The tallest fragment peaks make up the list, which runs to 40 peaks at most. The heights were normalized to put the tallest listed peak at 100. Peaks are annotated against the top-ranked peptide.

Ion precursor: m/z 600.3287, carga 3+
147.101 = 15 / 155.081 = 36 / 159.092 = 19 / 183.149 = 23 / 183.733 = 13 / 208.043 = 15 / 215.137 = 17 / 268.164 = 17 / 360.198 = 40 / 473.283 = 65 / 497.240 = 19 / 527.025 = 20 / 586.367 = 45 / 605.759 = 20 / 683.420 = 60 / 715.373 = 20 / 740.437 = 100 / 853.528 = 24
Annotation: 360.198: y3, 473.283: y4, 586.367: y5, 683.420: y6, 740.437: y7, 853.528: y8, 155.081: int(GP), 268.164: int(LGP)
Top hit: EAEQVIEFLGPIIGQR
Assignment confidence: very likely
Other possibilities: -
Calculated mass: 1797.9625 Da
Share of listed intensity explained: 68%
Bond coverage: 6 of 15
Protein's organism: Madurella mycetomatis
Measured neutral mass: 1797.964 Da

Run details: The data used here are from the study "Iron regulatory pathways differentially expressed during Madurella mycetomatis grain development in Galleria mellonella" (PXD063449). Species of origin: Madurella mycetomatis. Sample conditions: strain: MM55; material: mycelia; treatment: iron limitation; time: 7 days; medium: iron-deplete yeast nitrogen base with glucose and glutamine, pH 6.5; extract: SDS lysate, FASP tryptic digest. Proteolysis was carried out with trypsin. Spectra were acquired by HCD fragmentation; the instrument was Q Exactive.